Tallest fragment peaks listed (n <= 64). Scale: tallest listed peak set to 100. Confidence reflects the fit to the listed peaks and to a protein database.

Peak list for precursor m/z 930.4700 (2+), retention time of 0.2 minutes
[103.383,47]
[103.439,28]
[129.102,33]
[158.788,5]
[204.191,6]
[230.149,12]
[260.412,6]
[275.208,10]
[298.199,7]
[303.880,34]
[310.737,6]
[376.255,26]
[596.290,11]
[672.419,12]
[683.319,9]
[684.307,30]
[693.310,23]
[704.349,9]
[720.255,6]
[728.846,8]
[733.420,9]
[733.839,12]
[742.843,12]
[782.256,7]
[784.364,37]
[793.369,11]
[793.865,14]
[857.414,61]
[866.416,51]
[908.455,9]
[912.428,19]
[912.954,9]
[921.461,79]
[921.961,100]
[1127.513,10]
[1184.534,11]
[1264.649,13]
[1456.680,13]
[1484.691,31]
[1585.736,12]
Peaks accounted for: 275.208 = y2 | 376.255 = y3 | 733.420 = y8 | 1264.649 = y13 | 596.290 = b6 | 683.319 = b7 | 1127.513 = b11 | 1184.534 = b12 | 693.310 = b15 2+ | 1484.691 = b16 | 742.843 = b16 2+ | 1585.736 = b17 | 793.369 = b17 2+ | 857.414 = b18 2+ | 129.102 = y1-H2O | 684.307 = b15-H2O 2+ | 733.839 = b16-H2O 2+ | 784.364 = b17-H2O 2+ | 1456.680 = a16 | 921.461 = prec-H2O 2+ | 921.961 = prec-NH3 2+ | 230.149 = internal-TK | 793.865 = b17 2+ 13C
Peptide call: GRASSHSSQTQGGGSVTKK
Confidence: 90%
Modifications: none | Formula: C73H126N28O29 | Theoretical neutral mass: 1858.9246 Da | Error: +0.5 ppm | Matched intensity: 68% | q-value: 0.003 | Source protein: Prelamin-A/C (LMNA, P02545) | Observed mass: 1858.925 Da

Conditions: Taxon: Homo sapiens. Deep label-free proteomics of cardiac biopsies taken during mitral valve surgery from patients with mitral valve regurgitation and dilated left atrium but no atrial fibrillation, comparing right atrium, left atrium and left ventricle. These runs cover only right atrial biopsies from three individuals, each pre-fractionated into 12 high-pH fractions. The sample: material: right atrium biopsy; clinical group: mitral valve regurgitation; fraction: 12. The peptides come from proteins digested with trypsin. Run on Q Exactive, fragmented with HCD.